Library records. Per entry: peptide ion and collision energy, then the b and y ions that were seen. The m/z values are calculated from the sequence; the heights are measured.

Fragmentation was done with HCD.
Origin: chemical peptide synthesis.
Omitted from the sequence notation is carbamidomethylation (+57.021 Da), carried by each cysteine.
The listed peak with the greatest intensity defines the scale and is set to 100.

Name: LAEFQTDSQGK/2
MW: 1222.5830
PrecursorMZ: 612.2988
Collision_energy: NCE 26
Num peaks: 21
147.113 7 y1
185.128 88 b2
204.134 21 y2
314.171 60 b3
332.193 3 y3
382.183 6 y7^2+
419.225 19 y4
455.717 12 y8^2+
461.239 15 b4
520.238 16 y9^2+
534.252 27 y5
555.757 13 y10^2+
589.298 13 b5
635.299 74 y6
690.346 3 b6
763.358 64 y7
892.405 6 b8
910.427 100 y8
1020.463 9 b9
1039.469 91 y9
1110.506 36 y10

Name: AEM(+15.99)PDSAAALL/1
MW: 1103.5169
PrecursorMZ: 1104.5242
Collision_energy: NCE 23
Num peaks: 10
348.122 3 b3
545.329 2 y6
560.202 4 b5
647.234 7 b6
718.271 26 b7
757.409 27 y8
789.308 39 b8
860.345 71 b9
904.444 5 y9
973.430 100 b10

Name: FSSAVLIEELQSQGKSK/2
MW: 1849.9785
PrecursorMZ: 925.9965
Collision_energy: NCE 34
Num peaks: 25
147.113 10 y1
234.145 19 y2
235.108 15 b2
322.140 14 b3
362.240 6 y3
393.177 35 b4
419.261 32 y4
492.245 31 b5
547.320 14 y5
605.329 22 b6
623.836 5 y11^2+
634.352 64 y6
680.378 8 y12^2+
718.413 4 b7
729.912 8 y13^2+
762.410 23 y7
808.946 6 y15^2+
875.495 38 y8
1004.537 39 y9
1133.580 99 y10
1246.664 98 y11
1359.748 100 y12
1458.816 25 y13
1529.853 5 y14
1616.885 5 y15

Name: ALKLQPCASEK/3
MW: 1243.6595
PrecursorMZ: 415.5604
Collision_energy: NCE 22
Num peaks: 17
147.113 5 y1
185.128 14 b2
277.687 8 b5^2+
313.223 2 b3
326.213 2 b6^2+
346.158 78 y6^2+
363.187 9 y3
406.228 3 b7^2+
426.307 5 b4
434.225 31 y4
530.776 100 y9^2+
554.366 30 b5
587.318 40 y10^2+
594.255 14 y5
651.419 2 b6
691.308 59 y6
932.451 5 y8

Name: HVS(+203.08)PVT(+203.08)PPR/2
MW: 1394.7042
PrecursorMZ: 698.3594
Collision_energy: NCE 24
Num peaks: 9
237.135 100 b2
369.224 9 y3
527.246 13 b3
580.296 2 y7^2+
629.830 2 y8^2+
869.473 36 y6
1027.494 2 b6
1159.584 50 y7
1258.652 2 y8

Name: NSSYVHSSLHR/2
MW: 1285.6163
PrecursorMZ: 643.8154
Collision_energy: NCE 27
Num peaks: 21
175.119 29 y1
202.082 30 b2
289.114 6 b3
312.178 12 y2
368.696 14 y6^2+
418.230 12 y7^2+
452.178 12 b4
499.762 21 y8^2+
512.294 12 y4
543.278 48 y9^2+
551.246 6 b5
586.794 27 y10^2+
599.326 50 y5
688.305 14 b6
736.385 100 y6
775.337 4 b7
835.453 41 y7
975.453 15 b9
998.517 19 y8
1085.549 19 y9
1112.512 18 b10

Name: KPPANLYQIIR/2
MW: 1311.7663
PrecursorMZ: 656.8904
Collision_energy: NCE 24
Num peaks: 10
175.119 2 y1
226.155 8 b2
544.317 5 y9^2+
592.843 100 y10^2+
692.409 2 y5
919.536 2 y7
990.573 1 y8
1087.626 24 y9
1138.662 1 b10
1184.679 4 y10

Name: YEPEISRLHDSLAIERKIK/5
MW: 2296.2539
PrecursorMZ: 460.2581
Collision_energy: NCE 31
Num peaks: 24
130.102 10 y3^3+
147.113 88 y1
260.197 39 y2
272.700 10 y4^2+
293.113 61 b2
388.292 4 y3
393.763 10 y6^2+
429.282 24 y7^2+
437.258 8 y11^3+
485.824 12 y8^2+
494.759 4 b8^2+
526.986 4 y13^3+
529.340 27 y9^2+
544.393 4 y4
555.997 43 y14^3+
586.854 22 y10^2+
593.691 94 y15^3+
636.706 100 y16^3+
673.436 18 y5
786.520 18 y6
833.492 6 y14^2+
857.557 22 y7
970.641 2 y8
1057.673 4 y9

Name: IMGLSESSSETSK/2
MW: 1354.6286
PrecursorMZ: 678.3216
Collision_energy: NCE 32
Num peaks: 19
147.113 6 y1
234.145 11 y2
245.132 43 b2
302.153 86 b3
335.193 18 y3
415.237 3 b4
464.235 8 y4
471.207 1 y9^2+
502.269 1 b5
527.749 1 y10^2+
551.267 13 y5
621.780 4 y12^2+
638.299 17 y6
725.331 40 y7
854.374 27 y8
941.406 92 y9
1054.490 12 y10
1111.511 100 y11
1242.552 17 y12

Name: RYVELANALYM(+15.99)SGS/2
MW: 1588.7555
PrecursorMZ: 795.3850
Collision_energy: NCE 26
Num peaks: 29
106.050 2 y1
163.071 3 y2
250.103 13 y3
320.172 3 b2
397.139 45 y4
419.240 10 b3
423.727 8 b7^2+
459.246 37 b8^2+
515.788 33 b9^2+
548.283 15 b4
560.202 36 y5
597.319 29 b10^2+
661.367 21 b5
670.837 12 b11^2+
673.286 9 y6
714.353 4 b12^2+
732.404 22 b6
742.864 1 b13^2+
744.323 5 y7
846.447 21 b7
858.366 4 y8
917.484 44 b8
929.403 3 y9
1030.568 100 b9
1042.487 2 y10
1171.530 1 y11
1193.631 57 b10
1340.667 18 b11
1427.699 1 b12

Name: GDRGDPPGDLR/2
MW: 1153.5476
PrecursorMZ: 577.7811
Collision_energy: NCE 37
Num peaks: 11
173.056 3 b2
175.119 17 y1
288.203 81 y2
329.157 14 b3
386.178 3 b4
491.757 4 y9^2+
501.205 100 b5
557.304 5 y5
654.357 68 y6
695.311 6 b7
867.359 34 b9

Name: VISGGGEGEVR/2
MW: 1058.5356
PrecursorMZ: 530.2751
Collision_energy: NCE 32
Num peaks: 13
175.119 2 y1
213.160 19 b2
274.187 4 y2
300.192 2 b3
424.199 2 y9^2+
460.251 6 y4
480.741 1 y10^2+
589.294 2 y5
646.315 3 y6
703.337 7 y7
760.358 14 y8
847.390 100 y9
960.474 3 y10